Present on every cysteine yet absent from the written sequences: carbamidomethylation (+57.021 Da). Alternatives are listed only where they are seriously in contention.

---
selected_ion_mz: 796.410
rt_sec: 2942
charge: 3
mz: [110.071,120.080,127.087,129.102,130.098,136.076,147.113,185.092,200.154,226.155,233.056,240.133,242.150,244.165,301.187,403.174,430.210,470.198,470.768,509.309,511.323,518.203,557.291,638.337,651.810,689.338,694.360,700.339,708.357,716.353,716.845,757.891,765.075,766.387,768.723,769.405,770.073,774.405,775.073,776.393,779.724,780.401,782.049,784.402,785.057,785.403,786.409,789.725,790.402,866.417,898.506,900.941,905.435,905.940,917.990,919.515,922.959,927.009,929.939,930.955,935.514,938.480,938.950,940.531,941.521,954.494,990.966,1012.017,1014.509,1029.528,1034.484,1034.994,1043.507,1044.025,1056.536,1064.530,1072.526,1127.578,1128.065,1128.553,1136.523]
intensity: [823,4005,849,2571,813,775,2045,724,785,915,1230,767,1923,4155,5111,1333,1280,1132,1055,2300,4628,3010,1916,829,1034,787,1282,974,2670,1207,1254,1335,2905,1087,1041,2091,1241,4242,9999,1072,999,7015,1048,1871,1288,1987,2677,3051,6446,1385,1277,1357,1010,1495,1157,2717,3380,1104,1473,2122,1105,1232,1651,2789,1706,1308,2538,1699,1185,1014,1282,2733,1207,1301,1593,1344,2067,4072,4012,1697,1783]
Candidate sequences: unidentified

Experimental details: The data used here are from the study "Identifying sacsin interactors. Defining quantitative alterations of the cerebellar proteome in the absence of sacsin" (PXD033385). Organisms in this study: Homo sapiens and Mus musculus. The sample: strain: C57BL/6; material: cerebellum; genotype: wild type; extract: whole tissue lysate (8 M urea); method: Orbitrap Exploris 480. Enzyme: trypsin. Fragmentation | HCD.